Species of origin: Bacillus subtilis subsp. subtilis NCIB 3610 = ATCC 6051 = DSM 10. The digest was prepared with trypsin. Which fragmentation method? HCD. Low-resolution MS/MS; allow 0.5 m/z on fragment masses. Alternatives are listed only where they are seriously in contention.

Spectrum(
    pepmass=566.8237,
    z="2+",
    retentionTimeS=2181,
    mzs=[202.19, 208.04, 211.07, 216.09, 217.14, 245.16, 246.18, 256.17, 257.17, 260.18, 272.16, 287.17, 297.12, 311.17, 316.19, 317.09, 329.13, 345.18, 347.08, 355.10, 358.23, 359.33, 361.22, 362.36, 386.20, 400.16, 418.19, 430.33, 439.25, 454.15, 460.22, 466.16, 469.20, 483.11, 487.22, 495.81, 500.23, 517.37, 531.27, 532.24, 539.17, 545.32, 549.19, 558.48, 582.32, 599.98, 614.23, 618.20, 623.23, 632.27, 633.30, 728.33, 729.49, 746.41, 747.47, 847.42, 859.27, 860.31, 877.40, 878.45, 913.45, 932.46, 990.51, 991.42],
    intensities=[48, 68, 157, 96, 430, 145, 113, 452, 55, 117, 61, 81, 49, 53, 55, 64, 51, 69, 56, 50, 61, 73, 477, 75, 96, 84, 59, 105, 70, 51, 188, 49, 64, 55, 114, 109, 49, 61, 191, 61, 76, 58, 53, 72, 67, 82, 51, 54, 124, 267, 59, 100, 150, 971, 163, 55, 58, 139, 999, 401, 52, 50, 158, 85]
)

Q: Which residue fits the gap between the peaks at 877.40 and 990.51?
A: The match is leucine or isoleucine (L/I): gap 113.11, residue mass 113.08.

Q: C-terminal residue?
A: Lysine, written K.

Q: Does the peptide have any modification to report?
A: No modifications to list.

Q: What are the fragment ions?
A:
b3+: 256.17
y2+: 260.18
y3+: 361.22
y3+ iso1: 362.36
y8-H2O++: 430.33
y8++: 439.25
y4+: 460.22
b5-H2O+: 483.11
y9++: 495.81
y5+: 531.27
y5+ iso1: 532.24
y6+: 632.27
y6+ iso1: 633.30
y7-H2O+: 728.33
y7+: 746.41
y7+ iso1: 747.47
y8-NH3+: 860.31
y8+: 877.40
y8+ iso1: 878.45
y9+: 990.51
y9+ iso1: 991.42

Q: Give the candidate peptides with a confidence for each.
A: AAIMNTAVTLK - confident

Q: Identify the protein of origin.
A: Minor extracellular protease Vpr (vpr, P29141), residues 561 to 571.

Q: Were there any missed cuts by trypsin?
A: Zero.

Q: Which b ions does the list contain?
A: b3.